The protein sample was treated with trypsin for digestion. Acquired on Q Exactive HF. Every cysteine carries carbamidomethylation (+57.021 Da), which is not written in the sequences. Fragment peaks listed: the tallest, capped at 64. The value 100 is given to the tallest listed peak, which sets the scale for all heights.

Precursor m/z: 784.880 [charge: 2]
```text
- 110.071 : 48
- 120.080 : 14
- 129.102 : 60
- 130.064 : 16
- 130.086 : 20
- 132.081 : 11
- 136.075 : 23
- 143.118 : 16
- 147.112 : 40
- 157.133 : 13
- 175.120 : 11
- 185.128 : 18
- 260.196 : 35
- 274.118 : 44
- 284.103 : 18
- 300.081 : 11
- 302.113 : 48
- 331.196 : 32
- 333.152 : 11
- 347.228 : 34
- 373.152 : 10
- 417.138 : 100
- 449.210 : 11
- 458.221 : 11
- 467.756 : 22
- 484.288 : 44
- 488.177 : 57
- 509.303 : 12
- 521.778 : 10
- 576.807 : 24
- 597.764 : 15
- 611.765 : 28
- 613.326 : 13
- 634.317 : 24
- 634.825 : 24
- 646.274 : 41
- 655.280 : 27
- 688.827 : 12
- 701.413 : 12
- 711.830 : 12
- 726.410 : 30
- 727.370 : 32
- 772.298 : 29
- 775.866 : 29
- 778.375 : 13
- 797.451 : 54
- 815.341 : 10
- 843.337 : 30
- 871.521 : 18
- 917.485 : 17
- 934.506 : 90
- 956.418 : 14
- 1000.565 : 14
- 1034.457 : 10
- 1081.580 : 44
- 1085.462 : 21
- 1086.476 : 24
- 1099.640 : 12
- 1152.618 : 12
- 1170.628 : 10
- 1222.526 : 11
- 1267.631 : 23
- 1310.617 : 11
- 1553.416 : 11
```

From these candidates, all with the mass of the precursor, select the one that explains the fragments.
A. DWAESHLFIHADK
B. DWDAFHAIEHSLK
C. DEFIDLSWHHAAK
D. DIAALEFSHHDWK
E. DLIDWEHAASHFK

B fits best. Ion types: b and y; matched: 7 for A, 26 for B, 3 for C, 5 for D and 3 for E.

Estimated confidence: very high
Peak identities:
Imm-H 110.071
Imm-F 120.080
y1-18 129.102
y1-17 130.086
y1 147.112
int. AI-28 157.133
int. AI 185.128
y2 260.196
a2 274.118
b2-18 284.103
b2 302.113
y3 347.228
int. WDA 373.152
b3 417.138
y8^2 467.756
y4 484.288
b4 488.177
y10^2 576.807
b10^2 611.765
y5 613.326
y11^2 634.317
b11-18^2 646.274
b11^2 655.280
b12^2 711.830
y6 726.410
y12^2 727.370
b6 772.298
precursor-18^2 775.866
y7 797.451
a7 815.341
b7 843.337
y8-17 917.485
y8 934.506
b8 956.418
y9 1081.580
b9 1085.462
y10 1152.618
b10 1222.526
y11 1267.631